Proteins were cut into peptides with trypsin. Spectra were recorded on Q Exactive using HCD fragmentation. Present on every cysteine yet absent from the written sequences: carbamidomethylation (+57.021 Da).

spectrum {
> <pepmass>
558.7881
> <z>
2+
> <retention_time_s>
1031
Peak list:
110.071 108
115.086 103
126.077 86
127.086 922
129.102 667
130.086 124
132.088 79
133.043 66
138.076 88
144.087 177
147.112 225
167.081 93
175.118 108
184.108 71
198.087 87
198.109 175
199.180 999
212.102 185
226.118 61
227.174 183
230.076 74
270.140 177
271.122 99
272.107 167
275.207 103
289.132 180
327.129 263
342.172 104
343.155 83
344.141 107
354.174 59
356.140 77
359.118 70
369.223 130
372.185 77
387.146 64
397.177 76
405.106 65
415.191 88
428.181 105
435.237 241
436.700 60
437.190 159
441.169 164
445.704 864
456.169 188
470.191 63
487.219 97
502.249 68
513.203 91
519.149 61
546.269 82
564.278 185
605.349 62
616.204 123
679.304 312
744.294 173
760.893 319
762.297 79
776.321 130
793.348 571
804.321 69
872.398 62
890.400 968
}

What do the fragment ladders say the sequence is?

The precursor appears at m/z 558.7881 with charge 2+; its neutral mass is 1115.562 Da.

y ions: C-terminus first, starting mass water plus a proton (19.018):
y1 147.112: +128.094 = K
y2 275.207: +128.095 = K
y3 435.237: +160.030 = C(+57.02)
y4 564.278: +129.041 = E
y5 679.304: +115.026 = D
y6 793.348: +114.044 = N
y7 890.400: +97.052 = P
MH+ exceeds the last y ion by 226.17, corresponding to a mass that would fit L/I + L/I

These steps get as far as <226.17>PNDECKK, leaving the gaps open.

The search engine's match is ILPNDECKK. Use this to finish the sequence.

The gap of 226.17 is IL, calculated 226.168.
Whole peptide: calculated 1115.564 Da, measured 1115.562.

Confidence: 99%
Labelled peaks:
199.18	a2
890.40	y7
445.70	y7^2
129.10	y1-18
793.35	y6
679.30	y5
327.13	int. PND
435.24	y3
147.11	y1
456.17	int. PNDE
564.28	y4
212.10	int. PN
227.17	b2
289.13	int. CK
744.29	int. PNDECK
437.19	y7-17^2
776.32	y6-17
130.09	y1-17
616.20	int. PNDEC
275.21	y2
546.27	y4-18
397.18	y6^2
230.08	int. ND
184.11	int. PN-28
359.12	int. NDE
502.25	y8^2
133.04	immonium C(cam)
405.11	int. DEC
872.40	y7-18
519.15	int. NDEC
436.70	y7-18^2